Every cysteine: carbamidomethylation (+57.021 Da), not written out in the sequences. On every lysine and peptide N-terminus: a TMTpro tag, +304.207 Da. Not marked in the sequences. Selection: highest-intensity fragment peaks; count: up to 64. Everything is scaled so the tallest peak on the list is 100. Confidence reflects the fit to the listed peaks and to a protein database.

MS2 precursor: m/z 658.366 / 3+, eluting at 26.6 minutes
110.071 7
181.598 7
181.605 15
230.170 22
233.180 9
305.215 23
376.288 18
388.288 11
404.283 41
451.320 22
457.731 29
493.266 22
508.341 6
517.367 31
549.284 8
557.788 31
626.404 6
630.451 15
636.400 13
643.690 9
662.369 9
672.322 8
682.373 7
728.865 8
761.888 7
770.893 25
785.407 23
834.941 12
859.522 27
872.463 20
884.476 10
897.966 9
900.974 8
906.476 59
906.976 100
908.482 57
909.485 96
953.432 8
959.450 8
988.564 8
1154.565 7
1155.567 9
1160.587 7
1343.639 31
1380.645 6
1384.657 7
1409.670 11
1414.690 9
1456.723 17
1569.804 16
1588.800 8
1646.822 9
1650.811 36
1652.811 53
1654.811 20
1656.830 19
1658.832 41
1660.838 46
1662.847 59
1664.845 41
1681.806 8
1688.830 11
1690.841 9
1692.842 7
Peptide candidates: {"VLIGGDETPEGQK + a sodium ion in place of a proton (+21.982 Da) (site open)": "good, 90%"}
Organism: Mus musculus
Peaks accounted for:
404.283: b1
517.367: b2
1343.639: y10
557.788: y7²⁺
859.522: b6
785.407: y12²⁺
305.215: cleaved tag
451.320: y1
493.266: y6²⁺
376.288: a1
1456.723: y11
1569.804: y12
630.451: b3
636.400: y3
884.476: y5
728.865: y11²⁺
988.564: b7
672.322: y10²⁺

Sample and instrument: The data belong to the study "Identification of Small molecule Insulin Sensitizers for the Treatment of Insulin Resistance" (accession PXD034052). The sample was taken from Mus musculus. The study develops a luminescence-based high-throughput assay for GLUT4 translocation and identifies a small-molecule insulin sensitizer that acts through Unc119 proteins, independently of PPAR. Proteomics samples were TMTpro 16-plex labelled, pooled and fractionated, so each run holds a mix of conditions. Conditions of this sample: multiplex: pooled TMTpro-16plex channels of mixed experimental conditions. Proteolytic enzyme: trypsin. Spectra were acquired by HCD fragmentation; the instrument was Orbitrap Eclipse.